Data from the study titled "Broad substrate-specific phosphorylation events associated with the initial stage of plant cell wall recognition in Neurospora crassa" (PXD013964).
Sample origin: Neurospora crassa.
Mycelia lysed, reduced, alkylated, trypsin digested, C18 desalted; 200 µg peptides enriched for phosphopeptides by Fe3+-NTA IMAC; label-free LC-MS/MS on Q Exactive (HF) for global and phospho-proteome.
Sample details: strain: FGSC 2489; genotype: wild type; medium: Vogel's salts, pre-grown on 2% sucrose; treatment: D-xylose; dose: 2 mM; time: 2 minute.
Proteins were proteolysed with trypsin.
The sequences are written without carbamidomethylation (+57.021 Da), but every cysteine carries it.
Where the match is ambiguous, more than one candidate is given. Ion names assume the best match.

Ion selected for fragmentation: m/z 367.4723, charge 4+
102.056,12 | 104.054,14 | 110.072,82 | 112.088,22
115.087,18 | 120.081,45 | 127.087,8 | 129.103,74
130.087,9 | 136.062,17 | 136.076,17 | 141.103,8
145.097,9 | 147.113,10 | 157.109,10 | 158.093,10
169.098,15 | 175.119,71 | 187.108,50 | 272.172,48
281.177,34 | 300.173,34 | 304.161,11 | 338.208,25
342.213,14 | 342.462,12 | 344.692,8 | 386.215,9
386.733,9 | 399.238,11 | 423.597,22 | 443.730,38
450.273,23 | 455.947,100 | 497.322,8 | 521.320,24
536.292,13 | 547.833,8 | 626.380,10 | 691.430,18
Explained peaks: 455.95 (y12+++), 175.12 (y1), 272.17 (y2), 521.32 (y9++), 423.60 (y11+++), 112.09 (imm. R-NH3), 691.43 (y6), 342.21 (y12++++), 342.46 (y12++++ iso1), 399.24 (b11+++), 157.11 (y1-H2O), 158.09 (y1-NH3), 626.38 (y11-NH3++), 497.32 (y4)
What it could be:
1) TPARPPRPPPKPR [confident]
PTMs: none; Elemental formula: C66H111N23O15; Precursor mass error: -2.0 ppm; Explained intensity: 39%; Bonds covered: 7 of 12; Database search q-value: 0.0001; Precursor neutral mass: 1465.860 Da